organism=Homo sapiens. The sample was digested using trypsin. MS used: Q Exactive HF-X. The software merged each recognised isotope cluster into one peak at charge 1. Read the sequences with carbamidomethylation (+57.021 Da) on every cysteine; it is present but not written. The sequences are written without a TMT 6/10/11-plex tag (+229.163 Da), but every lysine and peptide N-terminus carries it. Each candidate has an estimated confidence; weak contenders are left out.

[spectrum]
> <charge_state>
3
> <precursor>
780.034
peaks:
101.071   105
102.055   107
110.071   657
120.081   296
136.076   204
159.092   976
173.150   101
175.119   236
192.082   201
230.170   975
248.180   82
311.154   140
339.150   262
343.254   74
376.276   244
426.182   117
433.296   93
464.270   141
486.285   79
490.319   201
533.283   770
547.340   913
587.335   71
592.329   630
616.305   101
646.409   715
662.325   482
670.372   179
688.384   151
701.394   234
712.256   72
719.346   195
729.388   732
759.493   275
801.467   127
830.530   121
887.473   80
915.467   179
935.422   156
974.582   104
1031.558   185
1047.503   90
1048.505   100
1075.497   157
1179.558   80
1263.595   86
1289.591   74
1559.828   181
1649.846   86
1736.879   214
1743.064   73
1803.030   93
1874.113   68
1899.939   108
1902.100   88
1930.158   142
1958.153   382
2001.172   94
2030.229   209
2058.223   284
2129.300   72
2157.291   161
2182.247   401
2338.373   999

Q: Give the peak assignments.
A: 159.092 immonium W; 230.170 whole tag; 533.283 y5; 729.388 b4; 110.071 immonium H; 592.329 b3; 120.081 immonium F; 175.119 y1; 701.394 a4; 136.076 immonium Y; 719.346 y7; 915.467 b5; 1075.497 b6; 935.422 y9; 464.270 b2; 101.071 immonium Q; 1048.505 y10; 1047.503 a6; 1263.595 y12; 887.473 a5

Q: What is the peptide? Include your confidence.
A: YAQHWCSQLTDADGPFGR, firm, 99%

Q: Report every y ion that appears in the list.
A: y1, y5, y7, y9, y10 and y12.

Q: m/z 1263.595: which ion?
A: m/z 1263.595: y12, the last 12 residues (SQLTDADGPFGR), charge 1+.

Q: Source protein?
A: Mucin-5AC (MUC5AC, P98088), residues 626 to 643.